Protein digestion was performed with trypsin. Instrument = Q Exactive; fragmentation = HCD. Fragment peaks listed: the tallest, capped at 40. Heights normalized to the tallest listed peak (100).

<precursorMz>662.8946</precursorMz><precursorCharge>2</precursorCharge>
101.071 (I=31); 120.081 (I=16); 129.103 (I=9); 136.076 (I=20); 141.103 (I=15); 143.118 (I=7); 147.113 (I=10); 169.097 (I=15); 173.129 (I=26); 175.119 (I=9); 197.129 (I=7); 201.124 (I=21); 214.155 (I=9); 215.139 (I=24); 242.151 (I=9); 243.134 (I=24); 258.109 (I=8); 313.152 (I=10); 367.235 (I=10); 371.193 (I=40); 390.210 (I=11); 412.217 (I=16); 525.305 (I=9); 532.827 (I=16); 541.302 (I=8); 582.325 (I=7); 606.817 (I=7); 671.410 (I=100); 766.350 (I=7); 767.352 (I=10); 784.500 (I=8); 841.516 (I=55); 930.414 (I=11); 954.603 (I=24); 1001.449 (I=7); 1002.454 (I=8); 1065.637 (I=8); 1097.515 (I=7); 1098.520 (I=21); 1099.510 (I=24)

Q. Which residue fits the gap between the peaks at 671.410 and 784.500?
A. The residue matching the gap of 113.090 is leucine or isoleucine (L/I), residue mass 113.084.

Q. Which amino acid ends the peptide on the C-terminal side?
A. K, that is, lysine.

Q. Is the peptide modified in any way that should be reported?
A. No, nothing to report.

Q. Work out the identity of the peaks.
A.
* 147.113 = y1
* 671.410 = y6
* 784.500 = y7
* 841.516 = y8
* 954.603 = y9
* 243.134 = b2
* 371.193 = b3
* 541.302 = b5
* 129.103 = y1-H2O
* 1065.637 = y10-NH3
* 532.827 = y10-H2O(2+)
* 215.139 = a2
* 214.155 = internal-QL-CO
* 242.151 = internal-QL
* 258.109 = internal-EQ
* 313.152 = internal-PSQ
* 412.217 = internal-PSQV
* 525.305 = internal-PSQVL
* 101.071 = Q immonium

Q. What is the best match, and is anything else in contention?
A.
  LEQLGIPSQVLK	99%

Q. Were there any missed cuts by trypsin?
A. It has none.